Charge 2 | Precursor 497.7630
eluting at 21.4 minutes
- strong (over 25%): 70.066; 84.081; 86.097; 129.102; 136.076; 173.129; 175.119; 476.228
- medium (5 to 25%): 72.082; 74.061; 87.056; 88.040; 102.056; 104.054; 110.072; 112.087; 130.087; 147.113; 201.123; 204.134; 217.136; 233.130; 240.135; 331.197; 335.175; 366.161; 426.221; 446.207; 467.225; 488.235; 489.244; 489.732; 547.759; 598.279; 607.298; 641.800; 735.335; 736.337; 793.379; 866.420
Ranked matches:
1) KDYLQAEK: 90%
Calculated mass: 993.5131 Da | Intensity explained: 43% | Bonds covered: 2 of 7 | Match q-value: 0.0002 | Organism: Homo sapiens
Assignments: 129.102 [y1-H2O] | 84.081 [immonium K-NH3] | 86.097 [immonium L/I] | 136.076 [immonium Y] | 147.113 [y1] | 489.244 [precursor-NH3 2+] | 130.087 [y1-NH3] | 102.056 [immonium E] | 866.420 [y7] | 88.040 [immonium D]

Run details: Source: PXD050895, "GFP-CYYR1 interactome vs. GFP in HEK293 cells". Organism of origin: Homo sapiens. Conditions of this sample: strain: HEK293; material: cell lysate; extract: GFP-Trap affinity pull-down. Digestion enzyme: trypsin. Instrument: Q Exactive HF-X, HCD.